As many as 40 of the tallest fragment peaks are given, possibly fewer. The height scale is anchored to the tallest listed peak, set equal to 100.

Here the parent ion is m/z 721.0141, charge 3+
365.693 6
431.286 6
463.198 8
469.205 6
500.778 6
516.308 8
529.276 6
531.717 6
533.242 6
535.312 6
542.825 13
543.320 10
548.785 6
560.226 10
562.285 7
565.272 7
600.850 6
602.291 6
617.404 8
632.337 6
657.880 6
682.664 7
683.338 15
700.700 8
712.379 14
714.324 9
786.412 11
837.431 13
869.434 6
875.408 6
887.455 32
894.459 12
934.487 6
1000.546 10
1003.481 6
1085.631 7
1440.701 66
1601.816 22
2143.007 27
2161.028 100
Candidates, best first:
* DC(+57.02)VNAKGEGMVLTGPKEAER, 90%
Molecular formula: C88H149N27O32S2; Calculated mass: 2160.0303 Da; Mass error: -4.6 ppm; Protein match: DNA-directed RNA polymerase subunit beta' (rpoC, P0A8T8); Position in protein: 516-535; Precursor neutral mass: 2160.020 Da; Order not shown by the fragments: D1-A5, K6-M10, G14-P15, K16-R20
Identified fragments: y9++ 500.778; b10++ 531.717; y5 632.337; y7 786.412; y8-H2O 869.434; y8 887.455; y18-H2O++ 934.487; y9 1000.546; y15 1601.816; precursor 2161.028

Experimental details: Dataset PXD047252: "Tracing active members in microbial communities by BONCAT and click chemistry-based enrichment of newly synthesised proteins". Species in the dataset: Saccharomyces cerevisiae and Escherichia coli str. K-12 substr. W3110. Recorded for this sample: extract: newly synthesised protein eluate (amino acid-blocked streptavidin beads). Peptides were generated by digestion with trypsin. Acquisition instrument: Bruker Daltonics timsTOF series.